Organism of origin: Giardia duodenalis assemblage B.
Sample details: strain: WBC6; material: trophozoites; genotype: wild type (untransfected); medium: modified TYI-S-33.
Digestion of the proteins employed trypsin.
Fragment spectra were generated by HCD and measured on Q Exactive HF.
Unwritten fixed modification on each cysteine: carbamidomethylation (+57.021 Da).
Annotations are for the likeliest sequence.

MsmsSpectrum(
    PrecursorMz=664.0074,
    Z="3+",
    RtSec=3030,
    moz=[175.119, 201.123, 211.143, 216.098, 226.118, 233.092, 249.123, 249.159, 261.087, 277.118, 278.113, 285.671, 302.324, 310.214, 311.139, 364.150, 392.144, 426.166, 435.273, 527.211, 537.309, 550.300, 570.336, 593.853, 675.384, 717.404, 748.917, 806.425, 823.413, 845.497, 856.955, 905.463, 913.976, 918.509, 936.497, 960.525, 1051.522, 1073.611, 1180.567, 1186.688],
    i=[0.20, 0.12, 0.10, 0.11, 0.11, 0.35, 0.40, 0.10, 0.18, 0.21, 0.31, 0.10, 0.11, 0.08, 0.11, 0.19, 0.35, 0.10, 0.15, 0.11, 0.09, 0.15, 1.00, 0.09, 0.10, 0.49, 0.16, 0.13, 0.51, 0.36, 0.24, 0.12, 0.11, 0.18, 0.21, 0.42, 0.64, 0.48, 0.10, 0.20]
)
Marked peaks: 175.12 = y1, 570.34 = y5, 285.67 = y5^2, 717.40 = y6, 845.50 = y7, 960.53 = y8, 1073.61 = y9, 537.31 = y9^2, 1186.69 = y10, 593.85 = y10^2, 675.38 = y11^2, 748.92 = y12^2, 806.43 = y13^2, 856.96 = y14^2, 913.98 = y15^2, 278.11 = b2, 905.46 = y15-NH3^2, 261.09 = b2-NH3, 211.14 = internal PL, 216.10 = internal NT, 311.14 = internal FY, 364.15 = internal TDF, 426.17 = internal DFY, 527.21 = internal TDFY
Candidates, best first:
1. YNTDFYILDKFPLNAR 99%
Modified residues: none
Elemental formula: C94H136N22O26
Share of listed intensity explained: 59%
Bond coverage: 12 of 15
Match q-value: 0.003
Precursor neutral mass: 1989.000 Da
Residues whose order the peaks leave open: P12-A15